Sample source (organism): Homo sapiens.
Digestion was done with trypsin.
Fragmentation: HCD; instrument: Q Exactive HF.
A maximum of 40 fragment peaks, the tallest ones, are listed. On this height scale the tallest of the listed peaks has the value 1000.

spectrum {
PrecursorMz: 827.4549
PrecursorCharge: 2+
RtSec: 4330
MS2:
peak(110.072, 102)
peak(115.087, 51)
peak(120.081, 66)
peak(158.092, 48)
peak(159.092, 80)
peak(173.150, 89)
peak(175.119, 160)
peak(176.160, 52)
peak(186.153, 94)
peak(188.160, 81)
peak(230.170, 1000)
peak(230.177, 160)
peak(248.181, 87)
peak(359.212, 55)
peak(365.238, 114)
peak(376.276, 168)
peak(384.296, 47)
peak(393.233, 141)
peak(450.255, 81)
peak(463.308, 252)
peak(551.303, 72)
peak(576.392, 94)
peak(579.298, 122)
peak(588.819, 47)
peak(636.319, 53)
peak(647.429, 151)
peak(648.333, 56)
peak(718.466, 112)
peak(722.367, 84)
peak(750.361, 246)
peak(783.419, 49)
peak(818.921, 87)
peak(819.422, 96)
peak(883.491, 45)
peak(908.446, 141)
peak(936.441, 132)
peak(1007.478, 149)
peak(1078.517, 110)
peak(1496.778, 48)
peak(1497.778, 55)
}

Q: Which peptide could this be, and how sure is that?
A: [TMT6plex]-YGEGNWAAISK[TMT6plex], probability 99%

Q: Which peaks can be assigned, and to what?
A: 159.092 [Imm-W] | 230.170 [cleaved tag] | 365.238 [a1] | 376.276 [y1] | 393.233 [b1] | 450.255 [b2] | 463.308 [y2] | 551.303 [a3] | 576.392 [y3] | 579.298 [b3] | 636.319 [b4] | 647.429 [y4] | 718.466 [y5] | 722.367 [a5] | 750.361 [b5] | 908.446 [a6] | 936.441 [b6] | 1007.478 [b7] | 1078.517 [b8]

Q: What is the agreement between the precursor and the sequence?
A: m/z calculated: 827.4537. Resulting error: +1.5 ppm.

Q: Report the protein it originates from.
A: Telomeric repeat-binding factor 2 (TERF2, Q15554), residues 507 to 517.

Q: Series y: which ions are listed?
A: y1, y2, y3, y4 and y5.

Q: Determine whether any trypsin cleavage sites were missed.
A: None present.